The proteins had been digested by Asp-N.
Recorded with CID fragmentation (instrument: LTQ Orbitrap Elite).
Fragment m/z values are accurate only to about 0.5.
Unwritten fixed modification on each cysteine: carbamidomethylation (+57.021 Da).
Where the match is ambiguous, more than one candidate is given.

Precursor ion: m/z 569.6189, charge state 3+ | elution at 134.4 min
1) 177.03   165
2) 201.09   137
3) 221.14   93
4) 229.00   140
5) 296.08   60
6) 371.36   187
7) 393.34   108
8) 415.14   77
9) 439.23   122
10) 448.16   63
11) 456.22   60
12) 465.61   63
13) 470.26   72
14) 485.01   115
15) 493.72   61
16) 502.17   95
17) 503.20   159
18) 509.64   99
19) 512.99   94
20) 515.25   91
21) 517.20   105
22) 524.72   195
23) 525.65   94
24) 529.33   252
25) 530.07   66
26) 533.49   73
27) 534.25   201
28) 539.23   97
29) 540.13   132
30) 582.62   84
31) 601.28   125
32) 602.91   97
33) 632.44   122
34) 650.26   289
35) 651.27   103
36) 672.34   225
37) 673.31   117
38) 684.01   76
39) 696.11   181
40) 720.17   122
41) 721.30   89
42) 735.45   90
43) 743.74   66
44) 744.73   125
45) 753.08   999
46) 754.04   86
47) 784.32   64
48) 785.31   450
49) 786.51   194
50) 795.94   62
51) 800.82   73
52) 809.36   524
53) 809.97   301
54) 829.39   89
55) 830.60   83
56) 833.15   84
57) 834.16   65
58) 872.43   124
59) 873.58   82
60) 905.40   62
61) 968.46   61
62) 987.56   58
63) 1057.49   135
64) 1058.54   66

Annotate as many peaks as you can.
201.09 -> a2+; 229.00 -> b2+; 470.26 -> b4+; 493.72 -> b9++; 503.20 -> y5+; 529.33 -> b10++; 601.28 -> b5+; 602.91 -> b11++; 650.26 -> y6+; 651.27 -> y6+ M+1; 672.34 -> b6+; 673.31 -> b6+ M+1; 721.30 -> y7+; 743.74 -> b14-H2O++; 753.08 -> b14++; 785.31 -> b7+; 809.36 -> b15++; 872.43 -> b8+; 873.58 -> b8+ M+1; 905.40 -> y9-NH3+; 968.46 -> b9-H2O+; 1057.49 -> b10+; 1058.54 -> b10+ M+1

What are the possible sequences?
DIIQMAISNAFENGLA
Match confidence: secure

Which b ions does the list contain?
b2, b4, b5, b6, b7, b8, b9, b10, b11, b14 and b15.

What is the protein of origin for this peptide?
Ribosomal protein arginine N-methyltransferase rmt3 (rmt3, O13648), residues 288 to 303.